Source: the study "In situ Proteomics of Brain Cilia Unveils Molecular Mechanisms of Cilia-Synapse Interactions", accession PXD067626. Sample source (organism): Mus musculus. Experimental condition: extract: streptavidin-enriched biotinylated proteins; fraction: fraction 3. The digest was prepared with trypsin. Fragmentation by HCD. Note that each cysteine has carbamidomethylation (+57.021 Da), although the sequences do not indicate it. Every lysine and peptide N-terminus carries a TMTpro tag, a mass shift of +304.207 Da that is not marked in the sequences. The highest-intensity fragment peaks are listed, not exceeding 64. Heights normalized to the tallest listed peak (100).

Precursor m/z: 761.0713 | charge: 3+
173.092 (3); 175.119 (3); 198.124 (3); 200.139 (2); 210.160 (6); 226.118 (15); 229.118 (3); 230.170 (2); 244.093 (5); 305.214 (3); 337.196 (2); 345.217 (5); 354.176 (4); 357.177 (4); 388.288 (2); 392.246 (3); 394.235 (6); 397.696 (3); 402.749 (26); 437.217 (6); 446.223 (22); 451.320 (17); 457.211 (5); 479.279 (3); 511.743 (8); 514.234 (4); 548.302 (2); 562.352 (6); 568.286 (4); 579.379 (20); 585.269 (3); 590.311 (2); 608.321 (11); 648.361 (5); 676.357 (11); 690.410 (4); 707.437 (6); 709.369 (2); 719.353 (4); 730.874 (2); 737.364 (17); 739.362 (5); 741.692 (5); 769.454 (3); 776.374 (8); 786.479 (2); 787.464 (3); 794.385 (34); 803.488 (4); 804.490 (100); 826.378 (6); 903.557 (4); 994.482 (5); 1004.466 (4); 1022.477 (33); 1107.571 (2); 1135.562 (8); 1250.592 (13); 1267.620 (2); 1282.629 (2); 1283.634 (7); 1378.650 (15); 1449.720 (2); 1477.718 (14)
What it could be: {"SSEEGPMLDQVPQQK": "99%"}
Chemical formula: C85[13C]14H163N21[15N]4O33S; Theoretical neutral mass: 2280.1917 Da; Precursor mass error: +0.2 ppm; Matched intensity: 77%; Backbone bonds with an ion: 13 of 14; Precursor neutral mass: 2280.192 Da; Residues the ladder does not order: P6-M7
Interpreted peaks: 198.124 internal PQ-CO, 226.118 internal PQ, 229.118 internal LD, 244.093 internal DQ, 305.214 tag ion, 354.176 internal PQQ, 357.177 internal LDQ, 392.246 b1, 394.235 y4-NH3^2, 402.749 y4^2, 451.320 y1, 457.211 internal PMLD, 479.279 b2, 562.352 y2-NH3, 579.379 y2, 585.269 internal PMLDQ, 590.311 b3-H2O, 608.321 b3, 690.410 y3-NH3, 707.437 y3, 709.369 a4, 719.353 b4-H2O, 737.364 b4, 776.374 b5-H2O, 786.479 y4-H2O, 787.464 y4-NH3, 794.385 b5, 804.490 y4, 903.557 y5, 994.482 a7, 1004.466 b7-H2O, 1022.477 b7, 1107.571 a8, 1135.562 b8, 1250.592 b9, 1378.650 b10, 1449.720 a11, 1477.718 b11